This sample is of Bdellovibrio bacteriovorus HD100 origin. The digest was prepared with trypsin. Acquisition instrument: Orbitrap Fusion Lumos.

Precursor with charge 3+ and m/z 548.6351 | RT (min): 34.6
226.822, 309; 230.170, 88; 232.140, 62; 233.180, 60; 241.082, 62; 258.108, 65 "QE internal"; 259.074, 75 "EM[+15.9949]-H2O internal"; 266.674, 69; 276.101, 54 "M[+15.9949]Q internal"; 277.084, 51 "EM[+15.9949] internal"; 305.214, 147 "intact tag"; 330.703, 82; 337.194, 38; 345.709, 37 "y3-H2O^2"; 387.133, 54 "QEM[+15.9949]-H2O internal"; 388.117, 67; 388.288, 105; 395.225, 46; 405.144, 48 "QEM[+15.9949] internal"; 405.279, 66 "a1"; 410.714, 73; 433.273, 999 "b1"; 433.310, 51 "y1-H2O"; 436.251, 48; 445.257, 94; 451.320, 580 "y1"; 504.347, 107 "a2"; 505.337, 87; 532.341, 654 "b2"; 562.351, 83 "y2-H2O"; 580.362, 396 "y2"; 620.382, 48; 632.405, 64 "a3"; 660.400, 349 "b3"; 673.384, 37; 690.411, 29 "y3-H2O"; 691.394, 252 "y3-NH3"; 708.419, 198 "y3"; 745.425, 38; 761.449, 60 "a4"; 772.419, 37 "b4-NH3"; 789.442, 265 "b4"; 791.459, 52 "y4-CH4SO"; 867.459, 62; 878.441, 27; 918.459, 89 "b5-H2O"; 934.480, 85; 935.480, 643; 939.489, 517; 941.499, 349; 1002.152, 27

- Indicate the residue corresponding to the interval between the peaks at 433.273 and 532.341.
  They sit 99.068 apart, and that matches valine (V) (residue mass 99.068).

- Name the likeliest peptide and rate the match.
  [+304.2071]-QVQEM[+15.9949]QEK[+304.2071] (prob. 99%)

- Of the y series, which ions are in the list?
  y1, y2 and y3.